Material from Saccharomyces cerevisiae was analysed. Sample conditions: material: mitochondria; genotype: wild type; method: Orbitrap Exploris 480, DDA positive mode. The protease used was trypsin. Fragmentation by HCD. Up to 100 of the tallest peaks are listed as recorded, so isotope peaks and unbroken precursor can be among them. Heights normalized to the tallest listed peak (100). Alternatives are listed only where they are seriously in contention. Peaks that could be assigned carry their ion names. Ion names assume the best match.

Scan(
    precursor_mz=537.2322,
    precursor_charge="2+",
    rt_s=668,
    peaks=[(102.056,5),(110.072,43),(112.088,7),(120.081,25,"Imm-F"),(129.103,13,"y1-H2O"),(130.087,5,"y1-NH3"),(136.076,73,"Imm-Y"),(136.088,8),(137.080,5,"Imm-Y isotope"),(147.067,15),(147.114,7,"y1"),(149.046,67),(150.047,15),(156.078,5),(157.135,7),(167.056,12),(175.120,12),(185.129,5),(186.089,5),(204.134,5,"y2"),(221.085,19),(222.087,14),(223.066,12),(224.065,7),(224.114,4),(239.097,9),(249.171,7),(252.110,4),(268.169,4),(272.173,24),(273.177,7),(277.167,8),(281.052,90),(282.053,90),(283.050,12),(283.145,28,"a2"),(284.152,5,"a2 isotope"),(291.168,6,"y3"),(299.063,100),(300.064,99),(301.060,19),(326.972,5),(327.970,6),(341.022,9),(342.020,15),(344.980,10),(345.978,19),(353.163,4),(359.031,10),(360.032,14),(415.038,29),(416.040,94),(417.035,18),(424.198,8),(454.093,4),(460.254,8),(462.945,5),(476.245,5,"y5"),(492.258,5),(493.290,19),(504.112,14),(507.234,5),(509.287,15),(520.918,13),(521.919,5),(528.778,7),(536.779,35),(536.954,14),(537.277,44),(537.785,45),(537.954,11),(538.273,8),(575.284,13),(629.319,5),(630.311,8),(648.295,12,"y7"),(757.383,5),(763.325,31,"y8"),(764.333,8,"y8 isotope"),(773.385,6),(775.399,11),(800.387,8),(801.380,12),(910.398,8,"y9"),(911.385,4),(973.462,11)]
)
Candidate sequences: {"YFDGDNASGK": "95%"}
Calculated monoisotopic mass: 1072.4462 Da
Explained intensity: 15%
Bonds covered: 7 of 9
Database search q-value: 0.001
Source protein: ATP synthase subunit f, mitochondrial (ATP17, Q06405)
Taxon: Saccharomyces cerevisiae